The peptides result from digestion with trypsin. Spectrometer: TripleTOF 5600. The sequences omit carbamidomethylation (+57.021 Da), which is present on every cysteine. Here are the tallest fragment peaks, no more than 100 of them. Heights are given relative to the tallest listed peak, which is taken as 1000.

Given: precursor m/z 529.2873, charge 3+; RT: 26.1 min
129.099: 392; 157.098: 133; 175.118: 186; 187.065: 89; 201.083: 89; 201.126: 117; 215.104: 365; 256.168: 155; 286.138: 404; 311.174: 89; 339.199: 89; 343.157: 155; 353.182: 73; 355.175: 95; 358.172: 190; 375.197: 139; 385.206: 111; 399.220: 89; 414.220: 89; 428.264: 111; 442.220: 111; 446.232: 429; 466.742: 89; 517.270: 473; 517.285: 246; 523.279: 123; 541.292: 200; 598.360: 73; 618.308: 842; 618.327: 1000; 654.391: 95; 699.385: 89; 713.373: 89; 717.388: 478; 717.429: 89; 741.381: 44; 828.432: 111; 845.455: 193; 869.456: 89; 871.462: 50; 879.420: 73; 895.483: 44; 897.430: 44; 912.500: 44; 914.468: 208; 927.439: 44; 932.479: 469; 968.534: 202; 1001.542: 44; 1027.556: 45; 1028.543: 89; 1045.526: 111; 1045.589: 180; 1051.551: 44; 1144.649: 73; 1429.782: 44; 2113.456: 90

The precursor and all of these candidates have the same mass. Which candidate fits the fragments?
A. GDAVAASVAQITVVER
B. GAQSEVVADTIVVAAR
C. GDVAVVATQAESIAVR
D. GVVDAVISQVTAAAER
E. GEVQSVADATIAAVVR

Pick D, GVVDAVISQVTAAAER. b and y ions matched to peaks: 2 for A, 1 for B, 9 for C, 20 for D and 3 for E.

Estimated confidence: near certain
Fragment ions:
a2: 129.10
b2: 157.10
y1: 175.12
int AE: 201.08
int IS: 201.13
y4-NH3²⁺: 215.10
b3: 256.17
int VDA: 286.14
int AAAE: 343.16
b4-H2O: 353.18
y3-NH3: 358.17
y3: 375.20
int VVDA: 385.21
int DAVI: 399.22
y8-H2O²⁺: 414.22
b5: 442.22
y4: 446.23
y9²⁺: 466.74
y5: 517.27
y10²⁺: 523.28
b6: 541.29
y6: 618.33
b7: 654.39
y7-H2O: 699.39
y7: 717.39
y8-NH3: 828.43
y8: 845.46
b9: 869.46
y9-H2O: 914.47
y9: 932.48
b10: 968.53
y10-H2O: 1027.56
y10-NH3: 1028.54
y10: 1045.59
b11-H2O: 1051.55
y11: 1144.65
y14: 1429.78